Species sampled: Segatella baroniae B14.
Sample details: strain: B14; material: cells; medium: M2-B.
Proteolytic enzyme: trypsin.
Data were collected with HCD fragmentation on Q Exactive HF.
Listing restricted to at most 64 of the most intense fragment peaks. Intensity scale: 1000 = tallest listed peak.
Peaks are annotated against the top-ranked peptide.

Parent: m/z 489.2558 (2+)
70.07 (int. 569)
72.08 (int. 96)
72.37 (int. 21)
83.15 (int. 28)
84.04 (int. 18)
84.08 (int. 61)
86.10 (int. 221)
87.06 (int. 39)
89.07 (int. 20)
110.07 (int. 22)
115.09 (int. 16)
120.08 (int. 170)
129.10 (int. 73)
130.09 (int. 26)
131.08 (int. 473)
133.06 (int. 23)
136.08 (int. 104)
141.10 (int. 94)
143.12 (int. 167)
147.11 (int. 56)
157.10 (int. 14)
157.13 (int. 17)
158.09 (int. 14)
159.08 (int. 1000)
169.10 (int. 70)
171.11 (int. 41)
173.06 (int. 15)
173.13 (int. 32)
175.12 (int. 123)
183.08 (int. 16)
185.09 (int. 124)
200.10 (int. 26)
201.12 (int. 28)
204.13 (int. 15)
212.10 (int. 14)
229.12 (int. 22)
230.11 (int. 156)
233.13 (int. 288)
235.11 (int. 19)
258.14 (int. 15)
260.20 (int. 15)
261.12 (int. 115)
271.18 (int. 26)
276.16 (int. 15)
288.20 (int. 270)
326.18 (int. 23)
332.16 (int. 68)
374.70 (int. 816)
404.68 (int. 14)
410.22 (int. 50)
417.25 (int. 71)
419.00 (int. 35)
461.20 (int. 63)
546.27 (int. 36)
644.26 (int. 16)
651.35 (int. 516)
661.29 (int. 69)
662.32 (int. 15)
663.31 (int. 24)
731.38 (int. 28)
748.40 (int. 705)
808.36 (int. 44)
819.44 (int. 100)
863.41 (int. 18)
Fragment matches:
imm(P): 70.07
imm(E-H2O): 84.04
imm(L/I): 86.10
a2+: 131.08
imm(Y): 136.08
internal AP-CO: 141.10
y1-NH3+: 158.09
b2+: 159.08
internal AP: 169.10
y1+: 175.12
b3-H2O+: 212.10
b3+: 230.11
internal PY-CO: 233.13
internal YA: 235.11
internal PY: 261.12
y2-NH3+: 271.18
y2+: 288.20
y5++: 326.18
internal APY: 332.16
y6++: 374.70
y7++: 410.22
y3+: 417.25
internal PYAE: 461.20
y5+: 651.35
y6-NH3+: 731.38
y6+: 748.40
y7+: 819.44
Sequence: SAAPYAEIR
Estimated confidence: near certain, 99%
Modified residues: none | Chemical formula: C43H68N12O14 | Theoretical neutral mass: 976.4978 Da | Intensity explained: 80% | Bonds covered: 6 of 8 | Protein match: RagB/SusD domain protein (PBR_1733, D8DW12) | Organism: Segatella baroniae | Neutral mass: 976.497 Da | Peptide ends: one end was not made by the enzyme